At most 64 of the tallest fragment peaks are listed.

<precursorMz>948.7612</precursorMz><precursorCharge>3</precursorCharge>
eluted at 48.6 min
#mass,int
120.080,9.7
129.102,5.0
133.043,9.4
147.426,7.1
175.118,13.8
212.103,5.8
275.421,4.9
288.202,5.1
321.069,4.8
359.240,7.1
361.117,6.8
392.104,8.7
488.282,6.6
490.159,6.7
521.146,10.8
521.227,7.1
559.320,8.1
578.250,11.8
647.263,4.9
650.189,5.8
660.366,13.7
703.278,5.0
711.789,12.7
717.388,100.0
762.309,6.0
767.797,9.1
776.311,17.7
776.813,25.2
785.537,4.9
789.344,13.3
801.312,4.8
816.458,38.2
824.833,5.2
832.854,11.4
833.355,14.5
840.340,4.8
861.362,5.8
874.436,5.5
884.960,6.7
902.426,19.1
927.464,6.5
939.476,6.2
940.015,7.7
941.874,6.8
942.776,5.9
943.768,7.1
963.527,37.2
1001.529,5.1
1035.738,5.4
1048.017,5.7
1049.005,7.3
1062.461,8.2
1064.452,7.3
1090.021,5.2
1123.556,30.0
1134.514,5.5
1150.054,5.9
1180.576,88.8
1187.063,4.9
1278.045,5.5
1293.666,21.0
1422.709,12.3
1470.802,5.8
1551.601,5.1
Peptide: GRC[Carbamidomethyl]FGPNIC[Carbamidomethyl]C[Carbamidomethyl]AEELGC[Carbamidomethyl]FVGTAEALR, probability 99%
Modified residues: carbamidomethylation on C3, carbamidomethylation on C9, carbamidomethylation on C10 and carbamidomethylation on C16
Formula: C118H186N36O38S4
Theoretical neutral mass: 2843.2612 Da
Mass error: +0.2 ppm
Backbone bonds with an ion: 19 of 24
Observed mass: 2843.262 Da
Fragment matches: F immonium 120.080 | C(cam) immonium 133.043 | y1 175.118 | PN internal 212.103 | y2 288.202 | C[Carbamidomethyl]C[Carbamidomethyl] internal 321.069 | y3 359.240 | C[Carbamidomethyl]AE internal 361.117 | C[Carbamidomethyl]C[Carbamidomethyl]A internal 392.104 | y4 488.282 | C[Carbamidomethyl]AEE internal 490.159 | C[Carbamidomethyl]C[Carbamidomethyl]AE internal 521.146 | b4 521.227 | y5 559.320 | b5 578.250 | b11²⁺ 647.263 | y6 660.366 | b12-NH3²⁺ 703.278 | b12²⁺ 711.789 | y7 717.388 | b13-NH3²⁺ 767.797 | b13²⁺ 776.311 | b13²⁺ M+1 776.813 | b7 789.344 | y8 816.458 | b14²⁺ 832.854 | b14²⁺ M+1 833.355 | b15²⁺ 861.362 | a8 874.436 | b8 902.426 | y9 963.527 | b9 1062.461 | b18²⁺ 1064.452 | y10 1123.556 | y11 1180.576 | y12 1293.666 | y13 1422.709 | b13 1551.601

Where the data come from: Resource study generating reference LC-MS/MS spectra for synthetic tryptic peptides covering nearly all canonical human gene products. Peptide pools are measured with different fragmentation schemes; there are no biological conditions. Ions fragmented via HCD. The sample consists of synthetic peptides.